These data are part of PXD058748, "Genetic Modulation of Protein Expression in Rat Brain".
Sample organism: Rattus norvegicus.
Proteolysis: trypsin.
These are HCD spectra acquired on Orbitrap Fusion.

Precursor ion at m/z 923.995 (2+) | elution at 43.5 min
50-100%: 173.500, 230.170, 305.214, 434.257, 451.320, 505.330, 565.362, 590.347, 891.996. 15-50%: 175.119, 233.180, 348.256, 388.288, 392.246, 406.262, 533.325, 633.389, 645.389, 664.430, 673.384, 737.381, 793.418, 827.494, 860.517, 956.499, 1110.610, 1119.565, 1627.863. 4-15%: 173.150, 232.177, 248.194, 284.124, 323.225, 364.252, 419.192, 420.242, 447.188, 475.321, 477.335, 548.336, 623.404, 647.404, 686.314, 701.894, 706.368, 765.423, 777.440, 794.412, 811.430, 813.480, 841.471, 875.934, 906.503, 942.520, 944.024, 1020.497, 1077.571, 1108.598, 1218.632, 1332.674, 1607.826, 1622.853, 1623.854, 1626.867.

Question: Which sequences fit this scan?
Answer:
- [TMTpro]-EVGM[Oxidation]PADYVNK[TMTpro] [99%]

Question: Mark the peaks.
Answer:
m/z 284.124: int(PAD)
m/z 305.214: intact tag
m/z 406.262: a1
m/z 434.257: b1
m/z 447.188: int(PADY)
m/z 451.320: y1
m/z 505.330: a2
m/z 533.325: b2
m/z 548.336: y2-NH3
m/z 565.362: y2
m/z 590.347: b3
m/z 647.404: y3-NH3
m/z 664.430: y3
m/z 673.384: b4-CH4SO
m/z 737.381: b4
m/z 827.494: y4
m/z 841.471: b6-CH4SO
m/z 891.996: p-CH4SO++
m/z 942.520: y5
m/z 956.499: b7-CH4SO
m/z 1020.497: b7
m/z 1110.610: y7
m/z 1119.565: b8-CH4SO
m/z 1218.632: b9-CH4SO
m/z 1332.674: b10-CH4SO

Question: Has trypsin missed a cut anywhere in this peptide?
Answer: There are none.

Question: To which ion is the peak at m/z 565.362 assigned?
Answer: m/z 565.362 is due to y2, that is, the last 2 residues (NK), charge 1+.

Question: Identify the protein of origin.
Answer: Cullin-5 (Cul5, Q9JJ31), residues 482 to 492.

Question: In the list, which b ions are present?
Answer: b1, b2, b3, b4 and b7.